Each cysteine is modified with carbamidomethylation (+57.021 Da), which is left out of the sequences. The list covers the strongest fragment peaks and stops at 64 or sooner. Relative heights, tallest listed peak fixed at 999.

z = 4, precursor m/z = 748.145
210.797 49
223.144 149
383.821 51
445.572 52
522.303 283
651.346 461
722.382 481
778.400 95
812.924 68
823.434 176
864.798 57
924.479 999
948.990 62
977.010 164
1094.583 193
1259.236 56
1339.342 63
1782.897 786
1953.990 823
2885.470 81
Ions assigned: y4 (522.30); y5 (651.35); y6 (722.38); y7 (823.43); y8 (924.48); y10 (1094.58); b15 (1782.90); b17^2 (977.01)
Suggested sequence: DLPVVREPFREMAQNLGITTAELFSR
Certainty: high
Modified residues: none | Elemental formula: C132H213N37O40S | Monoisotopic mass: 2988.5491 Da | Species: Nitrososphaera viennensis | Precursor neutral mass: 2988.551 Da | Residues the ladder does not order: D1-N15, L23-R26

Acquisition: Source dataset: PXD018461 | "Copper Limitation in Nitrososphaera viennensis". organism=Nitrososphaera viennensis EN76. Sample conditions: strain: EN76; material: cells; treatment: copper limitation (TETA chelator); time: 13 days; extract: TRIzol protein extract. Digestion enzyme: trypsin. Spectra were acquired on Q Exactive Plus. Peaks come from MaxQuant's processed lists, in which most multiply charged fragments are given as 1+.